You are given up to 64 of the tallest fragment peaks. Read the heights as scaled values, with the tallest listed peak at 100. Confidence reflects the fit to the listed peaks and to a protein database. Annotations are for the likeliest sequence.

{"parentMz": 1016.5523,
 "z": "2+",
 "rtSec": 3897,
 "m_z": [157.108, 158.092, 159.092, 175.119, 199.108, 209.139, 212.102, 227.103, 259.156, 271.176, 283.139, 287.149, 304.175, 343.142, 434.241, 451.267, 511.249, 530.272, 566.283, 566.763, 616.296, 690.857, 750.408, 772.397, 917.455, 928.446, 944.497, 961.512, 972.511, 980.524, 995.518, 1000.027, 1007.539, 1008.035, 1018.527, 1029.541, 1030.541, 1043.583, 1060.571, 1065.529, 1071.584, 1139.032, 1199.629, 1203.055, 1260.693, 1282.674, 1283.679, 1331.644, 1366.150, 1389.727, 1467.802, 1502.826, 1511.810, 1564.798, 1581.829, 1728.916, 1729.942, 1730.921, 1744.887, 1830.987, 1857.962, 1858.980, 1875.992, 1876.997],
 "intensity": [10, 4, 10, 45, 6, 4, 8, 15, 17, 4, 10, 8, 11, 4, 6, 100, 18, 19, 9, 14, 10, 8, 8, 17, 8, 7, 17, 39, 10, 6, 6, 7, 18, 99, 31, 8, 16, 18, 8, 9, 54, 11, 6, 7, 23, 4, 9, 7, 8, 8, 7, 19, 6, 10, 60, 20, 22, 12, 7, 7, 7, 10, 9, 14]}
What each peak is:
175.119,y1 +R
451.267,y3 +YI
566.283,y4 +D
750.408,y6 +AL
961.512,y8 +PN
1060.571,y9 +V
1260.693,y11 +SL
1389.727,y12 +E
1502.826,y13 +L
1728.916,y15 +PE
1875.992,y16 +F
304.175,b2 +RF
530.272,b4 +PE
772.397,b6 +LE
972.511,b8 +SL
1071.584,b9 +V
1282.674,b11 +PN
1581.829,b14 +ALD
1744.887,b15 +Y
1857.962,b16 +I
157.108,y1-H2O
158.092,y1-NH3
271.176,y2-NH3
434.241,y3-NH3
944.497,y8-NH3
1858.980,y16-NH3
287.149,b2-NH3
1564.798,b14-NH3
1043.583,a9
1007.539,precursor-H2O 2+
1008.035,precursor-NH3 2+
199.108,internal PE-CO
212.102,internal PN
227.103,internal PE
283.139,internal PNA
511.249,internal PNALD
1876.997,y16 isotope
Putative IDs:
#1 RFPELESLVPNALDYIR (very strong)
Monoisotopic mass: 2031.0789 Da | Share of listed intensity explained: 74% | Backbone bonds with an ion: 12 of 16 | From protein: U4/U6 small nuclear ribonucleoprotein Prp31 (PRPF31, Q8WWY3) | Taxon: Homo sapiens | Precursor neutral mass: 2031.090 Da

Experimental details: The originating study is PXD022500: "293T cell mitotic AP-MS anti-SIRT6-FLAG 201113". The sample derives from Homo sapiens. Sample details: strain: HEK293T; material: cells; treatment: paclitaxel (mitotic arrest); time: mitosis; medium: DMEM with 10% fetal bovine serum; extract: anti-FLAG immunoprecipitation, in-gel digest. Peptides were produced with trypsin as the protease. Acquisition details: instrument Q Exactive HF, fragmentation HCD.